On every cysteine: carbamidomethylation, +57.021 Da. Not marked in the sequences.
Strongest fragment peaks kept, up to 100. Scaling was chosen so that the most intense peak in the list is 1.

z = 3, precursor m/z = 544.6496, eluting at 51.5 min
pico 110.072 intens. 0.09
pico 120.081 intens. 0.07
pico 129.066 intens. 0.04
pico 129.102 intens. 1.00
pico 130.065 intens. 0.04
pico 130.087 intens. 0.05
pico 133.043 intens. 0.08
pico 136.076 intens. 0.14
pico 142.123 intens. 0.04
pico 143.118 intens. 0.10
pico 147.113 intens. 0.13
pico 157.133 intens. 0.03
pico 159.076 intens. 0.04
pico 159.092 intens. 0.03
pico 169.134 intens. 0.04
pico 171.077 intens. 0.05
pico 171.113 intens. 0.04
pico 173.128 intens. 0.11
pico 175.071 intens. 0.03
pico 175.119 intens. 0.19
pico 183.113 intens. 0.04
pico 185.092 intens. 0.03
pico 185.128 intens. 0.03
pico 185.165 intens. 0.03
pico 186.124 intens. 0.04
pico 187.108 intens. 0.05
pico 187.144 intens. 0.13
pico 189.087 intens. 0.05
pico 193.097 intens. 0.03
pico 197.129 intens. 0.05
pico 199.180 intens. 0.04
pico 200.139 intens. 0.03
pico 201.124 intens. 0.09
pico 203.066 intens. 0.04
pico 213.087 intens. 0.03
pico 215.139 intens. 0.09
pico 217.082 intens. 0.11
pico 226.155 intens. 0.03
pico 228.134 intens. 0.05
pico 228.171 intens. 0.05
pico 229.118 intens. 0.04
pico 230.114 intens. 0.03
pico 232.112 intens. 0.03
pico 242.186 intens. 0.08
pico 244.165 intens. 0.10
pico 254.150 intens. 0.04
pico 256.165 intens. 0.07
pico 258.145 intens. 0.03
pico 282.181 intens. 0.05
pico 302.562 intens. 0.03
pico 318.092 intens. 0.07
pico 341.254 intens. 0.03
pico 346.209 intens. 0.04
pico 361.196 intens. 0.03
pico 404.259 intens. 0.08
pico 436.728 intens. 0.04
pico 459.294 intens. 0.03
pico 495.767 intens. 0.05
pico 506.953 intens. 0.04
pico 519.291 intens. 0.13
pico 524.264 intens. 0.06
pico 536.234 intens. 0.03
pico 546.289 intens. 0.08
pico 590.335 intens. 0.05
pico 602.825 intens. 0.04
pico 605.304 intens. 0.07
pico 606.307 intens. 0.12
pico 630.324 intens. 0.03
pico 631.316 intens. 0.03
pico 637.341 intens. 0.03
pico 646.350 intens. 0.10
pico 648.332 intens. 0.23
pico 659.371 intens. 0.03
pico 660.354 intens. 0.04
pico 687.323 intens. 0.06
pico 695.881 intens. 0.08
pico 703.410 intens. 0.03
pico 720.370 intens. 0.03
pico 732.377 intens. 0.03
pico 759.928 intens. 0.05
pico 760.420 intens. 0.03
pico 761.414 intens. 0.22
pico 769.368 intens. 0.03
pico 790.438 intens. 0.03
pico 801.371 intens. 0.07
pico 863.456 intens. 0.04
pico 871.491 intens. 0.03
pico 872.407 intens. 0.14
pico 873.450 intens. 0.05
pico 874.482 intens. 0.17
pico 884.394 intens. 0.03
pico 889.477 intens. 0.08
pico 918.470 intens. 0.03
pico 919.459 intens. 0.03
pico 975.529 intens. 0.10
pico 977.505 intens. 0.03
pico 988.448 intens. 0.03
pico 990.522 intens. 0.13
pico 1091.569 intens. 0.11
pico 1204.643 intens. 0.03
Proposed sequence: IKVSLTTQLEDTKR
Posterior probability: 0.99
Formula: C70H126N20O24 | Cleavages seen: 12 of 13 | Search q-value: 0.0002 | Protein: Myosin heavy chain, muscle (GEV33_005107, A0A8J6HQ90) | Taxon: Tenebrio molitor | Measured neutral mass: 1630.927 Da
Annotated peaks: 175.119 -> y1; 404.259 -> y3; 519.291 -> y4; 648.332 -> y5; 761.414 -> y6; 889.477 -> y7; 990.522 -> y8; 495.767 -> y8²⁺; 1091.569 -> y9; 546.289 -> y9²⁺; 1204.643 -> y10; 602.825 -> y10²⁺; 646.350 -> y11²⁺; 695.881 -> y12²⁺; 759.928 -> y13²⁺; 506.953 -> y13³⁺; 242.186 -> b2; 341.254 -> b3; 630.324 -> y5-H2O; 436.728 -> y7-NH3²⁺; 637.341 -> y11-H2O²⁺
Likely co-fragmented peptide: ITGNIMLAQK, 2+, precursor 544.81. Ions: 147.113 -> y1; 215.139 -> b2; 346.209 -> y3; 459.294 -> y4; 590.335 -> y5; 874.482 -> y8; 975.529 -> y9

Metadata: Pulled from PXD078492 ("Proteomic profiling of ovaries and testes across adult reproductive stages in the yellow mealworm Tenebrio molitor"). Taxonomy: Tenebrio molitor. Gonad proteins digested to peptides; EASY-nLC 1200 with C18 trap and 15 cm analytical column, 120-min gradient, Q Exactive HF, data-dependent acquisition. Conditions of this sample: material: ovary; time: 1 days post-eclosion. The protein sample was treated with trypsin for digestion. Setup: Q Exactive HF, HCD.